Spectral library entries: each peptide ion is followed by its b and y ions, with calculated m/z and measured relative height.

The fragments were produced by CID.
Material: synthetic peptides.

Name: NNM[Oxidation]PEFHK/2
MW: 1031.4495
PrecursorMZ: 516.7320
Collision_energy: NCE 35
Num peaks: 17
147.113 7 y1
229.093 207 b2
284.172 86 y2
329.171 12 y5 2+
376.129 422 b3
402.689 111 y6 2+
431.240 99 y3
443.679 31 b7 2+
459.711 272 y7 2+
473.181 10 b4
560.283 15 y4
602.224 49 b5
657.336 999 y5
749.292 36 b6
804.371 226 y6
886.351 164 b7
918.414 5 y7

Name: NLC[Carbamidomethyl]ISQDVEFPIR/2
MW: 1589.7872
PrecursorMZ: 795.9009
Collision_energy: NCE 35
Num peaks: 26
228.134 3 b2
288.203 5 y2
385.256 611 y3
388.165 199 b3
438.235 24 y7 2+
501.249 120 b4
502.264 54 y8 2+
532.324 638 y4
588.281 46 b5
602.322 32 y10 2+
661.367 308 y5
682.337 431 y11 2+
716.340 160 b6
738.879 999 y12 2+
760.435 258 y6
831.367 61 b7
875.462 275 y7
930.435 127 b8
1003.521 112 y8
1059.478 419 b9
1090.553 515 y9
1203.637 205 y10
1206.546 500 b10
1303.599 25 b11
1363.667 121 y11
1416.683 177 b12

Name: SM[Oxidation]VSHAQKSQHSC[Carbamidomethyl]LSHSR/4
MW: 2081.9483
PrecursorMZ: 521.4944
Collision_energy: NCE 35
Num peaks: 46
175.119 16 y1
200.109 25 y3 2+
235.075 77 b2
253.790 1 y6 3+
262.151 19 y2
279.621 2 b5 2+
315.139 6 b6 2+
328.487 6 y8 3+
334.143 17 b3
371.174 10 y9 3+
379.169 6 b7 2+
380.182 18 y6 2+
399.210 47 y3
400.184 28 y10 3+
413.196 10 b11 3+
421.175 13 b4
423.698 110 y7 2+
442.207 36 b12 3+
442.883 79 y11 3+
443.216 79 b8 2+
485.569 42 y12 3+
486.242 163 y4
492.227 77 y8 2+
495.550 55 b13 3+
533.245 8 b14 3+
550.761 21 b10 2+
554.934 63 y14 3+
556.257 48 y9 2+
558.234 29 b5
562.256 6 b15 3+
583.945 318 y15 3+
599.326 94 y5
599.773 94 y10 2+
607.942 44 b16 3+
616.968 999 y16 3+
619.291 110 b11 2+
629.271 8 b6
636.953 40 b17 3+
662.807 29 b12 2+
663.820 42 y11 2+
665.979 47 y17 3+
757.330 26 b7
759.357 40 y6
763.368 49 y13 2+
846.389 9 y7
954.926 2 b17 2+

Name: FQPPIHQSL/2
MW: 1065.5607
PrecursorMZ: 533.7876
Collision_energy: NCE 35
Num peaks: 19
219.134 3 y2
276.134 450 b2
299.171 1 y5 2+
347.193 4 y3
373.187 6 b3
396.224 172 y7 2+
424.724 3 b7 2+
460.253 3 y8 2+
468.240 59 b8 2+
470.240 2 b4
484.251 10 y4
583.324 4 b5
597.336 1 y5
694.388 18 y6
720.383 6 b6
791.441 999 y7
848.441 3 b7
919.500 1 y8
935.473 1 b8

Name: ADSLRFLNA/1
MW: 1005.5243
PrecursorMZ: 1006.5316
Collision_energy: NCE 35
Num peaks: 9
387.187 1 b4
543.289 26 b5
620.352 12 y5
690.357 16 b6
733.436 13 y6
803.441 45 b7
820.468 999 y7
917.484 102 b8
935.495 113 y8

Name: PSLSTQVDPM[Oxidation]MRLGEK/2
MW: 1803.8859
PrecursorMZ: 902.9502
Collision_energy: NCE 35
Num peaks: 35
276.155 11 y2
298.176 14 b3
333.177 20 y3
385.208 26 b4
446.261 16 y4
486.256 33 b5
489.249 11 y8 2+
596.297 34 y10 2+
602.362 31 y5
614.314 65 b6
660.326 30 y11 2+
680.323 38 b12 2+
710.850 33 y12 2+
713.383 94 b7
733.403 43 y6
736.865 48 b13 2+
754.366 40 y13 2+
765.376 24 b14 2+
828.410 830 b8
829.897 118 b15 2+
854.424 76 y15 2+
925.463 12 b9
977.491 999 y8
1072.498 9 b10
1092.518 140 y9
1191.586 73 y10
1203.538 15 b11
1319.645 42 y11
1359.640 23 b12
1420.692 34 y12
1472.724 28 b13
1507.724 29 y13
1529.745 13 b14
1620.808 2 y14
1658.788 20 b15

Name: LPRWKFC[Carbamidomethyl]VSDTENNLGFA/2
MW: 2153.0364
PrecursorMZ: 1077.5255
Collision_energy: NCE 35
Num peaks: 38
367.245 34 b3
407.229 21 y4
521.272 28 y5
553.325 54 b4
635.315 28 y6
645.327 17 b10 2+
681.419 242 b5
695.850 17 b11 2+
760.372 85 b12 2+
764.357 20 y7
801.367 9 y14 2+
817.393 105 b13 2+
828.488 223 b6
865.405 311 y8
874.415 445 b14 2+
894.406 38 y15 2+
930.957 881 b15 2+
959.467 445 b16 2+
972.457 220 y16 2+
980.432 82 y9
988.519 284 b7
1020.983 194 y17 2+
1033.002 999 b17 2+
1067.464 54 y10
1087.587 214 b8
1166.532 49 y11
1174.619 77 b9
1289.646 716 b10
1326.563 70 y12
1390.694 110 b11
1473.631 52 y13
1519.736 155 b12
1601.726 16 y14
1633.779 78 b13
1747.822 14 b14
1787.806 56 y15
1860.906 5 b15
1943.907 3 y16

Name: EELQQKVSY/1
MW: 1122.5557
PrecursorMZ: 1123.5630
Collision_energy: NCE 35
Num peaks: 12
368.182 18 y3
372.177 10 b3
496.277 93 y4
500.235 26 b4
624.335 66 y5
628.294 120 b5
752.394 24 y6
756.389 127 b6
855.457 999 b7
865.478 112 y7
942.489 365 b8
994.520 35 y8

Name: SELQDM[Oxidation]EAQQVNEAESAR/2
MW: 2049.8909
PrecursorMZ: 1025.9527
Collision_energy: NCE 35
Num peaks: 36
330.166 17 b3
333.188 145 y3
458.225 21 b4
462.231 160 y4
502.244 7 y9 2+
533.268 257 y5
566.273 1 y10 2+
573.251 61 b5
601.792 2 y11 2+
662.310 208 y6
666.313 11 y12 2+
720.287 51 b6
776.353 999 y7
797.344 17 y14 2+
849.329 100 b7
861.373 100 y15 2+
875.422 459 y8
917.915 387 y16 2+
920.367 145 b8
982.437 20 y17 2+
1003.480 631 y9
1048.425 136 b9
1131.539 400 y10
1176.484 220 b10
1202.576 361 y11
1275.552 459 b11
1331.619 141 y12
1389.595 111 b12
1478.654 161 y13
1518.638 170 b13
1589.675 100 b14
1593.681 184 y14
1718.717 155 b15
1721.740 8 y15
1805.749 30 b16
1876.786 55 b17

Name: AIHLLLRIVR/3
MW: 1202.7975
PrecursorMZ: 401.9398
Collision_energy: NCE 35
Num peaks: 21
175.119 76 y1
185.128 108 b2
218.139 11 b4 2+
272.190 36 y4 2+
274.187 10 y2
274.681 10 b5 2+
322.187 165 b3
328.732 74 y5 2+
331.223 16 b6 2+
385.274 252 y6 2+
387.271 97 y3
409.274 13 b7 2+
441.816 474 y7 2+
465.816 5 b8 2+
510.345 999 y8 2+
543.373 12 y4
548.355 13 b5
566.888 33 y9 2+
656.457 10 y5
661.440 1 b6
769.541 3 y6